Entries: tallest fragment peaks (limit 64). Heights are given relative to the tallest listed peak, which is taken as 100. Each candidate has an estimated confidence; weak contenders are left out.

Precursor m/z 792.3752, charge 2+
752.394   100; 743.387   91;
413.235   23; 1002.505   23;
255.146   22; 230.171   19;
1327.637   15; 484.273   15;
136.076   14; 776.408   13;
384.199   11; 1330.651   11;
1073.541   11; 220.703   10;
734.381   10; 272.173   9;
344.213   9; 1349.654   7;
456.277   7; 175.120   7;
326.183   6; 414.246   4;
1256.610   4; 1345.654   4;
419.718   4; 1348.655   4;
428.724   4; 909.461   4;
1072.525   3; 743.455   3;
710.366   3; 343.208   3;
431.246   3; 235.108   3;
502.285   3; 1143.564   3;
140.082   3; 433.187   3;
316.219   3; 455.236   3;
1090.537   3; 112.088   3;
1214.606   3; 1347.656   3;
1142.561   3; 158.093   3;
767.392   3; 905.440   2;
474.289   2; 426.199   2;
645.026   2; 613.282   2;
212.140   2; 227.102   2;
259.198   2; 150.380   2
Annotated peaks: 175.120 y1, 272.173 y2, 343.208 y3, 414.246 y4, 776.408 y8, 1002.505 y10, 1073.541 y11, 344.213 b2, 158.093 y1-NH3, 255.146 y2-NH3, 326.183 y3-NH3, 1142.561 y12-H3PO4, 413.235 b3-H3PO4, 484.273 b4-H3PO4, 710.366 b6-H3PO4, 767.392 b7-H3PO4, 909.461 b9-H3PO4, 1072.525 b10-H3PO4, 1143.564 b11-H3PO4, 1214.606 b12-H3PO4, 259.198 a1, 316.219 a2, 743.387 precursor-H3PO4²⁺, 227.102 int(PE), 235.108 int(AY), 426.199 int(PEGAA), 112.088 immonium R-NH3, 136.076 immonium Y, 230.171 cleaved tag
Peptide call: [+229.1629]-GGS[+79.9663]APEGAAYAAPR
How sure: 0.99
Lower-ranked matches: none close
Modified residues: a TMT 6/10/11-plex tag on the N-terminus and phosphorylation on S3 | Precursor error: +0.9 ppm | Share of listed intensity explained: 57% | Backbone bonds with an ion: 8 of 13 | Observed mass: 1582.736 Da

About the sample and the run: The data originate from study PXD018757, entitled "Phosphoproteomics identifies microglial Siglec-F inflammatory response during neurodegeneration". The analysed material came from Mus musculus. Experimental condition: method: TMT labelled, phosphopeptide enrichment, LC-MS/MS. Enzymatic digestion was performed using trypsin. Tandem mass spectra were obtained by HCD.